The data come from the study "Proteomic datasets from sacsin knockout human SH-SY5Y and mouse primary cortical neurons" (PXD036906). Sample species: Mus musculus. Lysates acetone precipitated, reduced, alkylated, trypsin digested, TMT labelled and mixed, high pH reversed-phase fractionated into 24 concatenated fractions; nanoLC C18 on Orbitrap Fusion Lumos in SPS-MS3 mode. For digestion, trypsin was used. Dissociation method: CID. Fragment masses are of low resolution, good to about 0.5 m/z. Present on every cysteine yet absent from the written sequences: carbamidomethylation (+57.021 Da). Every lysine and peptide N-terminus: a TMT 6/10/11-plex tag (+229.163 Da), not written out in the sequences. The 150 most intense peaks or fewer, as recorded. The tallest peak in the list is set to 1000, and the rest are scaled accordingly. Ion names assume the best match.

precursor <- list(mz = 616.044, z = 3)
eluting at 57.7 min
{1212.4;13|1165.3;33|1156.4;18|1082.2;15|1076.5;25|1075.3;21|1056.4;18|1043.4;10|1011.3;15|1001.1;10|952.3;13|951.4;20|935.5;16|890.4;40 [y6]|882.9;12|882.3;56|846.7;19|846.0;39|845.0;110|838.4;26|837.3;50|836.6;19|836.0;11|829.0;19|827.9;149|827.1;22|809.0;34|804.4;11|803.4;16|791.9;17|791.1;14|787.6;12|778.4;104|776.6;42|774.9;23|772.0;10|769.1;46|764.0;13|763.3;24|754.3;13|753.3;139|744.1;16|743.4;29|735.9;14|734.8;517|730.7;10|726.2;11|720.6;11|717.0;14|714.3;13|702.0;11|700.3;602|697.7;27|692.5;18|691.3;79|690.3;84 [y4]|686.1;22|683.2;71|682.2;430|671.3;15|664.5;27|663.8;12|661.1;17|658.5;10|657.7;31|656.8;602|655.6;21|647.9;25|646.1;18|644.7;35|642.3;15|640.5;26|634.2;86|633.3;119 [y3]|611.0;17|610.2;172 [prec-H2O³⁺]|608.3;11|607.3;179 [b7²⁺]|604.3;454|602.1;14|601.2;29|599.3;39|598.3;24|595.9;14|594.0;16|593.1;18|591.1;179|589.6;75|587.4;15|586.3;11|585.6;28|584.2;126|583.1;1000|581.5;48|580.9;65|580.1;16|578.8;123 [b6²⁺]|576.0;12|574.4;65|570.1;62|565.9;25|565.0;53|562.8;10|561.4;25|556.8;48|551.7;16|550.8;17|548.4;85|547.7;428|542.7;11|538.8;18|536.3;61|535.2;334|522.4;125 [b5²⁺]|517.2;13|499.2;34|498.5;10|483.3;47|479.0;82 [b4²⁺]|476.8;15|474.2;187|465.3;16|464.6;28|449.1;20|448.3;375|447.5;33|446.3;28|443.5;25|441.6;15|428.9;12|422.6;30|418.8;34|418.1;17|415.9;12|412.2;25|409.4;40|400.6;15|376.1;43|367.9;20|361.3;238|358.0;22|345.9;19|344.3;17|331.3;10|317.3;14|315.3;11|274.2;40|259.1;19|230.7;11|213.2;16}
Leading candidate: KQQLSIGPCK
Probability: 90%
Competing matches: none
Chemical formula: C73[13C]12H147N18[15N]3O21S
Bond coverage: 4 of 9
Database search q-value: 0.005
Organism: Mus musculus
Precursor neutral mass: 1845.110 Da